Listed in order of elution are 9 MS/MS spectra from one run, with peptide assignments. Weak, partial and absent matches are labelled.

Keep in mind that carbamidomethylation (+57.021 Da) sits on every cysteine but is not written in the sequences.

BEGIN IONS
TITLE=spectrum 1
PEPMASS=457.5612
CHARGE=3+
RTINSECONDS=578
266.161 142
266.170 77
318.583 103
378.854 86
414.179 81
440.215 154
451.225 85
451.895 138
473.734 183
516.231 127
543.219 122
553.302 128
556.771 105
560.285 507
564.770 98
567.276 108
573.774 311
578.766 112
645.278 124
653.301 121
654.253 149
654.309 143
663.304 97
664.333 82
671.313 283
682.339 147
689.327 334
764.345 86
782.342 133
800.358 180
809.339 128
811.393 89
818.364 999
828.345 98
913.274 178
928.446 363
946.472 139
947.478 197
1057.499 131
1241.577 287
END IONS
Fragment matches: -
Best match: not identified

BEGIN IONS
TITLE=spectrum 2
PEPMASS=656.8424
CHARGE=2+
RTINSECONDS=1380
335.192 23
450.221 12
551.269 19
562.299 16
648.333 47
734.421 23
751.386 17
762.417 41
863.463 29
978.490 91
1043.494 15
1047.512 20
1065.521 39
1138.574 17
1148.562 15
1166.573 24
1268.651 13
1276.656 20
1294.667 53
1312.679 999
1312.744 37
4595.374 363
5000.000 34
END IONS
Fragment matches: y3 +STK at 335.192, y4 +D at 450.221, y5 +T at 551.269, y7 +SL at 751.386, y9 +YE at 1043.494, b4 at 562.299, b6 +SL at 762.417, b7 +T at 863.463, b8 +D at 978.490, b9 +S at 1065.521, b10 +T at 1166.573, b9-H2O at 1047.512, b10-H2O at 1148.562, a6 at 734.421, a10 at 1138.574, prec-NH3++ at 648.333, prec at 1312.679
Best match: IRYESLTDSTK
Match confidence: 0.99

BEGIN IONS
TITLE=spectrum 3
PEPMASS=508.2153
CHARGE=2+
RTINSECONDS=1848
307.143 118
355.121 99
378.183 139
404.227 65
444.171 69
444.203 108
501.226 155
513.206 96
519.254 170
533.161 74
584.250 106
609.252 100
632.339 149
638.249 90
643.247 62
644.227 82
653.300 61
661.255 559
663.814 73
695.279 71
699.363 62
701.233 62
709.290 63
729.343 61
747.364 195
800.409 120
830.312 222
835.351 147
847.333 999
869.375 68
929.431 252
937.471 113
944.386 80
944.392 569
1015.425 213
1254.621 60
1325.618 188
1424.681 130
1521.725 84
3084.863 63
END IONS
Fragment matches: y2 +CK at 307.143, y3 +H at 444.203, y4 +G at 501.226, y5 +C at 661.255, y6 +W at 847.333, y7 +P at 944.386, b6 at 709.290, y5-NH3 at 644.227, y6-NH3 at 830.312, prec at 1015.425, internal CGH at 355.121, internal PWC at 444.171, internal PWCGH at 638.249
Best match: APWCGHCK
Match confidence: 0.99

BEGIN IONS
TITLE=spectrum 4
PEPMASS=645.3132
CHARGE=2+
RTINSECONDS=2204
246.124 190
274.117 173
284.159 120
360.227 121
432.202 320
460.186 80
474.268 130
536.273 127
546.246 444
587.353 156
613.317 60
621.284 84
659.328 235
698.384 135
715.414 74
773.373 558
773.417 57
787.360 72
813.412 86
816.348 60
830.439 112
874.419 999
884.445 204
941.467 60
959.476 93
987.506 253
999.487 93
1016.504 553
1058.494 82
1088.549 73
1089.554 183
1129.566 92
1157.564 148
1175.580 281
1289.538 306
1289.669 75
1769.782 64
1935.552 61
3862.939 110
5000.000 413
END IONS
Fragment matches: y12 at 874.419, y14 +LT at 1088.549, b7 at 659.328, b9 +GG at 773.373, b14 at 1058.494
Best match: SNLTGSVGGGGGGGGR
Match confidence: 0.40
Next best: CLGSIGYTYQK (0.10)

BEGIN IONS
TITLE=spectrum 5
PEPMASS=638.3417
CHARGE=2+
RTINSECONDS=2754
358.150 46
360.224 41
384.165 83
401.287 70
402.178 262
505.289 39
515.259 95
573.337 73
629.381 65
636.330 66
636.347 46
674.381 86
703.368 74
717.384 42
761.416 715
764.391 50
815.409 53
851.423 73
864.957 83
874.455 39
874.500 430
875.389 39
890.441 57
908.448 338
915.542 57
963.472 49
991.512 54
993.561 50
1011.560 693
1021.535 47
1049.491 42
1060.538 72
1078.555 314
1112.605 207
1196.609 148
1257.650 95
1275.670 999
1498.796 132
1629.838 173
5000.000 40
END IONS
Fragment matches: y3 +LLR at 401.287, y5 +GD at 573.337, y6 +T at 674.381, y7 +S at 761.416, y8 +L at 874.500, b3 +ICQ at 402.178, b4 +L at 515.259, b8 at 875.389, b3-H2O at 384.165, prec at 1275.670
Best match: ICQLSTGDLLR
Match confidence: 0.95

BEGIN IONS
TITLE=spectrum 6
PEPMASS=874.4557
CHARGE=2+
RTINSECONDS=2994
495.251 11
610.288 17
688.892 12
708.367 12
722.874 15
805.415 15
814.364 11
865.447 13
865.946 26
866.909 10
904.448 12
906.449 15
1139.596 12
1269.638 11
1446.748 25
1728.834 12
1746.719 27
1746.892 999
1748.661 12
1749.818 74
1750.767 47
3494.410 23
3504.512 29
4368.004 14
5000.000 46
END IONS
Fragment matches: y4 at 495.251, y6 +VN at 708.367, b7 at 814.364, b10 +ILV at 1139.596, prec-H2O++ at 865.447, prec-NH3++ at 865.946
Best match: EQDGRLDILVNNAYK
Match confidence: 0.90

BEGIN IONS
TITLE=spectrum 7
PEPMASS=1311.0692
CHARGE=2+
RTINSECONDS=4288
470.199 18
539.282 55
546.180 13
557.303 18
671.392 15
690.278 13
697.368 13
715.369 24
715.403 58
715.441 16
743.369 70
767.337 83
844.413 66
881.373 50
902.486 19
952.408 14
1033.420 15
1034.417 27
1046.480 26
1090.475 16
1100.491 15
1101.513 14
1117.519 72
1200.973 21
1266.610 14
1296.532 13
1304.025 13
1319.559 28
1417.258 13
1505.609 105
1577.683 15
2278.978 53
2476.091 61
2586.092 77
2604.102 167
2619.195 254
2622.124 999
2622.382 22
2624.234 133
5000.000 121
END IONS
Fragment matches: y20 at 2278.978, b5 at 557.303, b6 +W at 743.369, b7 +T at 844.413, b9 +SD at 1046.480, b10 +A at 1117.519, b5-H2O at 539.282, b10-NH3 at 1100.491
Best match: DNLTLWTSDAPDPDETNPPEEHQ
Match confidence: 0.90

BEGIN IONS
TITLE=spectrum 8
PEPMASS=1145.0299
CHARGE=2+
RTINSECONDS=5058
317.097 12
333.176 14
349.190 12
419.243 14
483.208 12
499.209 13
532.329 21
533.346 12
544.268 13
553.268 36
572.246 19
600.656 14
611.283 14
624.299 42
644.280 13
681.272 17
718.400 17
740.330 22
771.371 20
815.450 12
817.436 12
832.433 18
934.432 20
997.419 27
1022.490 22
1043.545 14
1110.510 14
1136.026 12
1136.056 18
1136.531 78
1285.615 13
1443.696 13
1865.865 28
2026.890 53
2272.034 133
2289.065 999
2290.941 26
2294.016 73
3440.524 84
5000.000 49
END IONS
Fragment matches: y3 +ADK at 333.176, y5 +GY at 553.268, y6 +A at 624.299, y7 +F at 771.371, y12 at 1285.615, b6 at 644.280, prec-H2O++ at 1136.026
Best match: (-17.03)-QCTSLAWSSDGQTLFAGYADK
Match confidence: 0.90

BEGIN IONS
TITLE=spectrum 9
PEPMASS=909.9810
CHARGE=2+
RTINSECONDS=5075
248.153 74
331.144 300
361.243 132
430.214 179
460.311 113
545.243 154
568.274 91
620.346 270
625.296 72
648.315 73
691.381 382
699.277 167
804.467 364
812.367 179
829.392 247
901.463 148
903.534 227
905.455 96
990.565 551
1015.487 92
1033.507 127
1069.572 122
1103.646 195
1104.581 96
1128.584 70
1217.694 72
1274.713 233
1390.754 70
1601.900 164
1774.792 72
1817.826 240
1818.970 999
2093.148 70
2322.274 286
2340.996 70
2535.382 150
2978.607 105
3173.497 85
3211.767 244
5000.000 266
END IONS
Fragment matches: y12 at 1274.713, y15 +IVD at 1601.900, b3 +GCI at 331.144, b4 +V at 430.214, b5 +D at 545.243, prec-NH3++ at 901.463
Best match: GCIVDANLSVIACVVTK
Match confidence: 0.60

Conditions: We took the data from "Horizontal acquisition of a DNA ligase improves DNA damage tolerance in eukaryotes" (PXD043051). Origin (species): Adineta vaga. Digestion: trypsin. Source instrument: timsTOF Pro.